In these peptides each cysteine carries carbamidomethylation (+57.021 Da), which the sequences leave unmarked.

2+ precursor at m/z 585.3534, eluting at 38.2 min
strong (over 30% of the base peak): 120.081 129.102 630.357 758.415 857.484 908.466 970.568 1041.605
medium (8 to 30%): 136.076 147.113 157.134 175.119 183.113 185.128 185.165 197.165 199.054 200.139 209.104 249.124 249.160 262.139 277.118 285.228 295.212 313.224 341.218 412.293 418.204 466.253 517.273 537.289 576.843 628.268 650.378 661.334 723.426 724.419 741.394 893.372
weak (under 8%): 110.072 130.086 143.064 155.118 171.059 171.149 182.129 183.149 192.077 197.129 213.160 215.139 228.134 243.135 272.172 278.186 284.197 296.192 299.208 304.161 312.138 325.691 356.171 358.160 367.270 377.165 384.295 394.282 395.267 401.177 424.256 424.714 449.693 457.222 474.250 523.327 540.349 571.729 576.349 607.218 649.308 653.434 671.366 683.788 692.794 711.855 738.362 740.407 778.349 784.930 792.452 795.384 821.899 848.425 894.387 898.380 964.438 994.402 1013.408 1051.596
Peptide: KAIVQLVNER
How sure: 99%
Modified residues: none; Formula: C51H92N16O15; Matched intensity: 52%; From protein: Platelet-activating factor acetylhydrolase IB subunit alpha1 (PAFAH1B3, Q15102); Residues: 118-127; Protein's organism: Homo sapiens; Precursor neutral mass: 1168.692 Da; Order not fixed by the main ion series: none
Peak annotations: 157.134 int. AI-CO, 175.119 y1, 182.129 b2-H2O, 183.113 b2-NH3, 185.128 int. AI, 185.165 int. IV-CO, 200.139 b2, 213.160 int. IV, 228.134 int. VQ, 284.197 int. AIV, 285.228 a3, 295.212 b3-H2O, 304.161 y2, 313.224 b3, 341.218 int. IVQ, 384.295 a4, 394.282 b4-H2O, 395.267 b4-NH3, 401.177 y3-NH3, 412.293 b4, 418.204 y3, 517.273 y4, 523.327 b5-NH3, 540.349 b5, 576.349 parent-H2O²⁺, 576.843 parent-NH3²⁺, 630.357 y5, 653.434 b6, 740.407 y6-H2O, 741.394 y6-NH3, 758.415 y6, 857.484 y7, 970.568 y8, 1041.605 y9

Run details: Sample from Homo sapiens. Fragmentation | HCD.